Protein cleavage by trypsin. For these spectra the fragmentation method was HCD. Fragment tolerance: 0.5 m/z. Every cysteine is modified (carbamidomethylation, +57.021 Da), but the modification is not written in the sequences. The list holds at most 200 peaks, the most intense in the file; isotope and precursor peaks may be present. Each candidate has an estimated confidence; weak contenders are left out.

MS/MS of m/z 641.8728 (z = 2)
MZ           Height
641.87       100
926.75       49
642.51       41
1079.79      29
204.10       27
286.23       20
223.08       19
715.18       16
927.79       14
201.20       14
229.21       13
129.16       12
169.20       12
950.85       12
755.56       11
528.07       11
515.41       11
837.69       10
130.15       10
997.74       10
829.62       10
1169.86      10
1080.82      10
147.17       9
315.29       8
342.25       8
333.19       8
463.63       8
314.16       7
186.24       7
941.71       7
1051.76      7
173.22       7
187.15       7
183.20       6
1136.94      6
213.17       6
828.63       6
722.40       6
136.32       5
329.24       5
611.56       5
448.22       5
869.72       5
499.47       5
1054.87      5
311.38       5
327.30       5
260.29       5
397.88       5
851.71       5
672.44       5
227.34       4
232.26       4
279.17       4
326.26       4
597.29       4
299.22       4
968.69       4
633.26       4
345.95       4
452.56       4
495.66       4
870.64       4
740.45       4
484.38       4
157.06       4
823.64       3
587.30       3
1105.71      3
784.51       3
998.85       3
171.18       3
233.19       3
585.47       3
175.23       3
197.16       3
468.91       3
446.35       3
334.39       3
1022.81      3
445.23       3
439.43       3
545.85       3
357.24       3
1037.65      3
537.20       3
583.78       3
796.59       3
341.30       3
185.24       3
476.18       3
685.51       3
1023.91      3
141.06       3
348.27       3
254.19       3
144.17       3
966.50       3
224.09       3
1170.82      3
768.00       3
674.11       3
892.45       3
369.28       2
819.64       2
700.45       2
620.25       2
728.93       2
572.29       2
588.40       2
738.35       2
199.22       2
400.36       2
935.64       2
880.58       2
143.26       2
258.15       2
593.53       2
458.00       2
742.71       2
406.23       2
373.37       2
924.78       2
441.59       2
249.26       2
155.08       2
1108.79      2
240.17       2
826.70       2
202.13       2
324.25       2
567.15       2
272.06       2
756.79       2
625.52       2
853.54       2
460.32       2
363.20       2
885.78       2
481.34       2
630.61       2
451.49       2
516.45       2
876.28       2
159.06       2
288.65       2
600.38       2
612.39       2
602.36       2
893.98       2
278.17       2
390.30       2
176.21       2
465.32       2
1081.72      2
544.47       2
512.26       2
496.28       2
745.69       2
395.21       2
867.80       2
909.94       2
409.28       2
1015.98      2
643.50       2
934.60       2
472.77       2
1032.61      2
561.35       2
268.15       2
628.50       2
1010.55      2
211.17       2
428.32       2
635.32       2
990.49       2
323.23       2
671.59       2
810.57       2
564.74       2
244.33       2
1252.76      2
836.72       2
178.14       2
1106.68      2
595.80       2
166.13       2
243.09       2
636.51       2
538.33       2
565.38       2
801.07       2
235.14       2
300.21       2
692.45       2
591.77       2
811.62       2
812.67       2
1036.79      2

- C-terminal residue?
  K, lysine.

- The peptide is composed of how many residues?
  11 residues long.

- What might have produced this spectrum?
  IDLIRPELEGK [confident]

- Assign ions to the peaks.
  147.17 = y1+, 186.24 = y2-H2O+, 201.20 = a2+, 204.10 = y2+, 229.21 = b2+, 315.29 = y3-H2O+, 333.19 = y3+, 342.25 = b3+, 446.35 = y4+, 528.07 = y9++, 593.53 = b5-H2O+, 611.56 = b5+, 612.39 = b5+ M+1, 672.44 = y6+, 819.64 = b7-H2O+, 828.63 = y7+, 837.69 = b7+, 941.71 = y8+, 950.85 = b8+, 1054.87 = y9+, 1079.79 = b9+, 1080.82 = b9+ M+1, 1136.94 = b10+, 1169.86 = y10+, 1170.82 = y10+ M+1

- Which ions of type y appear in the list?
  y1, y2, y3, y4, y6, y7, y8, y9 and y10.

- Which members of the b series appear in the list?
  b2, b3, b5, b7, b8, b9 and b10.